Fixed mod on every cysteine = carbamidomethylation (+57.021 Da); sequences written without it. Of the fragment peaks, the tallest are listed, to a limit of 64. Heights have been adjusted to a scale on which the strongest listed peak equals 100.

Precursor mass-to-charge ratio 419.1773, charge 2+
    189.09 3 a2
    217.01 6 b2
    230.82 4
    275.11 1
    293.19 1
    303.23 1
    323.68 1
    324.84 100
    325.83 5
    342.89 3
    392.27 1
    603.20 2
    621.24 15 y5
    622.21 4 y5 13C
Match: SESEEEK - 60%; else another sequence or form - 40%

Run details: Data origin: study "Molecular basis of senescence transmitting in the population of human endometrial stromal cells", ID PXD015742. The sample was prepared from Homo sapiens. Sample details: strain: endometrial stromal cells from menstrual blood; material: conditioned medium (secretome); treatment: untreated (young control); medium: serum-free DMEM/F12, 16 h conditioning. The proteins underwent trypsin digestion. Mass spectrometer used: LTQ Orbitrap Velos. Fragment masses are of low resolution, good to about 0.5 m/z.